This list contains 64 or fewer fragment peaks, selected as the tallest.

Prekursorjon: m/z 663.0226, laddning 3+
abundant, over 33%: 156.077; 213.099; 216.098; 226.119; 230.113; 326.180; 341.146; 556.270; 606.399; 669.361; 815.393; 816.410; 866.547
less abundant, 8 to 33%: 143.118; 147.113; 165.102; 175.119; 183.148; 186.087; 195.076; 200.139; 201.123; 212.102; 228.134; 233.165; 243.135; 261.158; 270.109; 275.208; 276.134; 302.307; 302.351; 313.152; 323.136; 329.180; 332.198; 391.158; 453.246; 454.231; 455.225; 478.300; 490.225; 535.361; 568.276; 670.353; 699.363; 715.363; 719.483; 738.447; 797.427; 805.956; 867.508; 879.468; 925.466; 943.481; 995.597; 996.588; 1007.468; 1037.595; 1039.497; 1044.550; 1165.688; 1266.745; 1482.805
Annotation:
147.113 y1
212.102 b2-H2O
230.113 b2
275.208 y2
332.198 internal-FIA
391.158 internal-FQD
535.361 y4
606.399 y5
719.483 y6
797.427 y14-NH3(2+)
805.956 y14(2+)
866.547 y7
879.468 y15(2+)
995.597 y8
1165.688 y10
1266.745 y11
1482.805 y13
Best match: TQFQDTTGLEFIAFLKK
Confidence: 99%
Mods: none
Chemical formula: C93H143N21O27
Calculated monoisotopic mass: 1986.0462 Da
Precursor error: -0.1 ppm
Measured neutral mass: 1986.046 Da
Order not shown by the fragments: T1-Q2, D5-T6, G8-L9, F14-L15

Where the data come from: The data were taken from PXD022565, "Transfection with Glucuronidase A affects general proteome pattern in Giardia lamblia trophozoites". The sample was obtained from Giardia duodenalis assemblage B. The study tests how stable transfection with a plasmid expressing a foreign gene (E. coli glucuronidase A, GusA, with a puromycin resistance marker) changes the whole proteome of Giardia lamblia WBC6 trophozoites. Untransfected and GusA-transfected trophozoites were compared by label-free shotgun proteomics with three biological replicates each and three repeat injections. Conditions of this sample: strain: WBC6; material: trophozoites; genotype: wild type (untransfected); medium: modified TYI-S-33. The proteins had been digested by trypsin. Instrument: Q Exactive HF, HCD.